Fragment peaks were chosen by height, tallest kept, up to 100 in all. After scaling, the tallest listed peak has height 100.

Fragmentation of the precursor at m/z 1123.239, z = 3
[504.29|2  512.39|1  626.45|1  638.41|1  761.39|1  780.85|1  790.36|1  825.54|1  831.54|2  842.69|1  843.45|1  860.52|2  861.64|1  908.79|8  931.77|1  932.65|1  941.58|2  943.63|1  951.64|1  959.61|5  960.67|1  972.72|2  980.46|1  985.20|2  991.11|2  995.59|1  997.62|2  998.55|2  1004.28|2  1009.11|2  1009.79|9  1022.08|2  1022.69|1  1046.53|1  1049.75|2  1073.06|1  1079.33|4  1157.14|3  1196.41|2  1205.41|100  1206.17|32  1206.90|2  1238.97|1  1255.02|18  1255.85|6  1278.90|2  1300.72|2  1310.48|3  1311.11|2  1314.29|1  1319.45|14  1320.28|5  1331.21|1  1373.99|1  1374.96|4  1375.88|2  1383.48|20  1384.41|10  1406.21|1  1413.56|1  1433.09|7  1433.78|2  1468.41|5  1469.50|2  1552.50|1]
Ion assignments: 1205.41 is y21^2+, 1383.48 is y24^2+, 1255.02 is y22^2+, 1319.45 is y23^2+, 908.79 is y15^2+, 1433.09 is y25^2+, 959.61 is b9, 1468.41 is y26^2+, 1022.08 is y17^2+, 941.58 is b9-18, 960.67 is b9 isotope
Peptide: VGFEAVQEVPVGLVQPASATLYDYYNPERR (prob. 0.90)
Modifications: none | Molecular formula: C153H231N39O47 | Theoretical neutral mass: 3366.6885 Da | Share of listed intensity explained: 56% | Cleavages seen: 8 of 29 | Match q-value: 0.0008 | Peptide ends: one end was not made by the enzyme | Residues the ladder does not order: V1-E4, P10-L13, V14-Q15, P16-R30

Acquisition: Species sampled: Homo sapiens. Sample conditions: material: blood plasma, immunodepleted of 14 abundant proteins. Proteins were cut into peptides with trypsin. Note that the data were acquired on LTQ Orbitrap Elite with CID fragmentation. MS2 resolution: low (0.5 m/z tolerance).